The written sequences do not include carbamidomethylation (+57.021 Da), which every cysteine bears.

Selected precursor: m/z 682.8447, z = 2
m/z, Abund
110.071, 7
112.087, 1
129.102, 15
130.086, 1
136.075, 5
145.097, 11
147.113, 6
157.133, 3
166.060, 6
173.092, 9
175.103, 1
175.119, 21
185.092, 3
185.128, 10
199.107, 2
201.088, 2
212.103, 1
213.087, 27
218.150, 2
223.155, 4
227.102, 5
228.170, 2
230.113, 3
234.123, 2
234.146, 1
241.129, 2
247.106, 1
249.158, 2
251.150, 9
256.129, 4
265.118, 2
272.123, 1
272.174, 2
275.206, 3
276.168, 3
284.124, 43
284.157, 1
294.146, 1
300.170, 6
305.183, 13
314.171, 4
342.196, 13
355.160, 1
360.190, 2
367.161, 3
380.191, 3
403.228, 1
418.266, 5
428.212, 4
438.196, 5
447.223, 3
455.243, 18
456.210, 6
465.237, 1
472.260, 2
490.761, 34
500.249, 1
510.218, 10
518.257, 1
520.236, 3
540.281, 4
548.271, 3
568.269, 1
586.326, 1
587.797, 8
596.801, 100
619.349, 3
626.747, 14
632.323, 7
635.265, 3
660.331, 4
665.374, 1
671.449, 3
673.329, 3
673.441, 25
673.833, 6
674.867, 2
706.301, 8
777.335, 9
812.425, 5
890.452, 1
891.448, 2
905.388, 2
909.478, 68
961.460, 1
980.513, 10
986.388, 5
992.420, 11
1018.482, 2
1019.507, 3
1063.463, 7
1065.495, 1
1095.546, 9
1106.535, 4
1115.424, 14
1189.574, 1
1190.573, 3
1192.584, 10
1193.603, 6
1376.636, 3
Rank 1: TAPDAPEPPKADR
Confidence in the match: 0.99
Calculated mass: 1363.6732 Da | Mass error: +1.2 ppm | Bonds covered: 9 of 12 | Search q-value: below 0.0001 | Precursor neutral mass: 1363.675 Da | Residues the ladder does not order: P9-D12
Peak labels: 112.087: immonium R-NH3 | 145.097: a2 | 173.092: b2 | 175.119: y1 | 185.092: int PD-CO | 199.107: int PE-CO | 213.087: int PD | 227.102: int PE | 284.124: int APD | 342.196: y6^2+ | 355.160: int APDA | 367.161: b4-H2O | 428.212: a5 | 438.196: b5-H2O | 455.243: y8^2+ | 456.210: b5 | 490.761: y9^2+ | 510.218: int PDAPE | 548.271: y10^2+ | 586.326: y5 | 587.797: y11-H2O^2+ | 596.801: y11^2+ | 632.323: y12^2+ | 665.374: y6-H2O | 673.833: precursor-H2O^2+ | 812.425: y7 | 909.478: y8 | 980.513: y9 | 1095.546: y10 | 1190.573: b12 | 1192.584: y11

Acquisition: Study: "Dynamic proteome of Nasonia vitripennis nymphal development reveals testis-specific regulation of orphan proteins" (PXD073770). The origin of the sample is Nasonia vitripennis. Proteins were cut into peptides with trypsin. Mass spectrometer: Q Exactive HF.